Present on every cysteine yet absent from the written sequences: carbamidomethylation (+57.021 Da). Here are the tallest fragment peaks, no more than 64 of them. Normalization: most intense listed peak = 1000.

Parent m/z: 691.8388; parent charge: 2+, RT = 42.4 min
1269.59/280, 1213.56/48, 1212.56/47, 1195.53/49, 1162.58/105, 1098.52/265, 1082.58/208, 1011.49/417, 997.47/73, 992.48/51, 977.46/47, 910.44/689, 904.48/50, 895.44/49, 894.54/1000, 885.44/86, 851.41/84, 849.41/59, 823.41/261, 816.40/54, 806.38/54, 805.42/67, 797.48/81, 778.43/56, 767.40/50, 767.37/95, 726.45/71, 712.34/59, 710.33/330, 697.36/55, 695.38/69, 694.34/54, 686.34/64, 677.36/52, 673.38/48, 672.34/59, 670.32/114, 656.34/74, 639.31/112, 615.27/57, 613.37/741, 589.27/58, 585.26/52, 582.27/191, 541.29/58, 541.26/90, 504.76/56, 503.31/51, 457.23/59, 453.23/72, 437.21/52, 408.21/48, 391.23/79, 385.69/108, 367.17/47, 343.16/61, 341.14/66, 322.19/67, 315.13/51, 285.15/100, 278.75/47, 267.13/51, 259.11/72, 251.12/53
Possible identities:
1. IGNSTSIQEMFR: 0.99
Mods: none
Theoretical neutral mass: 1381.6660 Da
Precursor error: -2.1 ppm
Bond coverage: 10 of 11
Precursor neutral mass: 1381.663 Da
Residues whose order the peaks leave open: F11-R12
Assignments:
mz,ion
322.19,y2+
453.23,y3+
582.27,y4+
710.33,y5+
806.38,y6-NH3+
823.41,y6+
910.44,y7+
1011.49,y8+
1098.52,y9+
1195.53,y10-NH3+
1212.56,y10+
1213.56,y10+ 13C
1269.59,y11+

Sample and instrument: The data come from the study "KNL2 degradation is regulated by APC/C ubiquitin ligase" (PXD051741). Derived from Arabidopsis thaliana. Sample details: extract: IgG bead affinity purification, in-gel tryptic digest. Digest: trypsin. Run on maXis.